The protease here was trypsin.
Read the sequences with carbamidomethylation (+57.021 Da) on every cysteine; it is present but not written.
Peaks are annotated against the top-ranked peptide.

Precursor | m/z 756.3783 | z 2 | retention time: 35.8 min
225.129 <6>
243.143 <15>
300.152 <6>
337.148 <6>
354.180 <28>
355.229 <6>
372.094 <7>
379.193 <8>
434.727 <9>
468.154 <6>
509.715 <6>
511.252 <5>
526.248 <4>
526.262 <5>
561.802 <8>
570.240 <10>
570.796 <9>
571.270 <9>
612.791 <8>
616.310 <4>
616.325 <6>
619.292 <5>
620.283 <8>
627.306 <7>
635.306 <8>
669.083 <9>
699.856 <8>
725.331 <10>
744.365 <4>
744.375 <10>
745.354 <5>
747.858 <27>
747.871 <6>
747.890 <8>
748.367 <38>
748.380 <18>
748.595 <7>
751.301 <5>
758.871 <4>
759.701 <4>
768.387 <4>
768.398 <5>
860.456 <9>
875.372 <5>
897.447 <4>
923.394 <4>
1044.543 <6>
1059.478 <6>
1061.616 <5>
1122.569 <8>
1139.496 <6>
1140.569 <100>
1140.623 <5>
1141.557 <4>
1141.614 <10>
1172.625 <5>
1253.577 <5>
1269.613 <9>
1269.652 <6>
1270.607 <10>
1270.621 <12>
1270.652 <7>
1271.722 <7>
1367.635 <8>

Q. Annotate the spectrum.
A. 616.310 y(4); 744.365 y(5); 1140.569 y(9); 570.796 y(9)(2+); 1269.613 y(10); 635.306 y(10)(2+); 243.143 b(2); 526.262 b(5); 768.387 b(7); 1139.496 b(9); 570.240 b(9)(2+); 1122.569 y(9)-H2O; 354.180 b(3)-H2O; 747.871 precursor-NH3(2+); 1270.607 y(10) M+1; 1270.621 y(10) M+1

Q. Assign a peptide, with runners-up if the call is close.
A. NKEPGEIQY(+79.97)LIK 0.99

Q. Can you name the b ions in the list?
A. b2, b5, b7 and b9.

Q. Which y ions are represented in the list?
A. y4, y5, y9 and y10.